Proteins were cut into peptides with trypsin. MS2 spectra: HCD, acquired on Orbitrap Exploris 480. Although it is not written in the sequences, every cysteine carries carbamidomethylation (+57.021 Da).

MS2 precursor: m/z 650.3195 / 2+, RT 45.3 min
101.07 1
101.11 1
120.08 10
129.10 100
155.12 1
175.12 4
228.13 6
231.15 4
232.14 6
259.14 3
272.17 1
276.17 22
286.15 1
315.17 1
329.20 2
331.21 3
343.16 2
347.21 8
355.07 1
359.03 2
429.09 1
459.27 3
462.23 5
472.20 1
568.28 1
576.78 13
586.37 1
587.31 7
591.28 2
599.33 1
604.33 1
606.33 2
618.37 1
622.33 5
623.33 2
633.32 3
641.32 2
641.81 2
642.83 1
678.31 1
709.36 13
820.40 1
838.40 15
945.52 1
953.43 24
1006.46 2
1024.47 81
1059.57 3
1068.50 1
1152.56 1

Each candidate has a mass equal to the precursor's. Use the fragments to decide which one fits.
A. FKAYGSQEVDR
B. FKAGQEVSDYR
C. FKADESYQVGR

C.

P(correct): 99%
Fragment annotation:
175.12  y(1)
232.14  y(2)
331.21  y(3)
459.27  y(4)
622.33  y(5)
709.36  y(6)
838.40  y(7)
953.43  y(8)
1024.47  y(9)
1152.56  y(10)
576.78  y(10) 2+
276.17  b(2)
347.21  b(3)
462.23  b(4)
591.28  b(5)
678.31  b(6)
1068.50  b(9)
820.40  y(7)-H2O
1006.46  y(9)-H2O
568.28  y(10)-NH3 2+
259.14  b(2)-NH3
329.20  b(3)-H2O
641.32  parent-H2O 2+
641.81  parent-NH3 2+
228.13  internal QV
315.17  internal KAD
101.07  Q immonium
101.11  K immonium
120.08  F immonium